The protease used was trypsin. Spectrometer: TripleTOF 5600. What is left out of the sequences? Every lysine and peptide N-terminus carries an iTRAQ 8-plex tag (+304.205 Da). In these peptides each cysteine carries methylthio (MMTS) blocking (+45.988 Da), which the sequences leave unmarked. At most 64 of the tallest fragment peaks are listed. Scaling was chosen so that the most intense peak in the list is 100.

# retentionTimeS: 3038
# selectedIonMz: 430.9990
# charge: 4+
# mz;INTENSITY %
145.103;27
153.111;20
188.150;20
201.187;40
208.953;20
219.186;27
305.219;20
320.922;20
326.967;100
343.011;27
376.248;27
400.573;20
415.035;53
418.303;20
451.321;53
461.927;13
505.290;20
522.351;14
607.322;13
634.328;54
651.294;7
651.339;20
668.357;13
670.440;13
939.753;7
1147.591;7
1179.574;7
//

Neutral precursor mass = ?
First m/z − 1.00728, then × 4: 1719.967 Da.

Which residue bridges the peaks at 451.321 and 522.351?
The match is alanine (A): gap 71.030, residue mass 71.037.

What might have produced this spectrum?
* AEEVATFFAK (0.99)

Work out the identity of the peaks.
- b(1), 376.248
- y(1), 451.321
- b(2), 505.290
- y(2), 522.351
- b(3), 634.328

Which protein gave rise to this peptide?
DNA topoisomerase 1 (TOP1, P11387), residues 253 to 262.

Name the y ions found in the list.
y1 and y2.

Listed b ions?
b1, b2 and b3.

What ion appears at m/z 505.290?
At m/z 505.290 the ion is b(2), which denotes the first 2 residues (AE), charge 1+.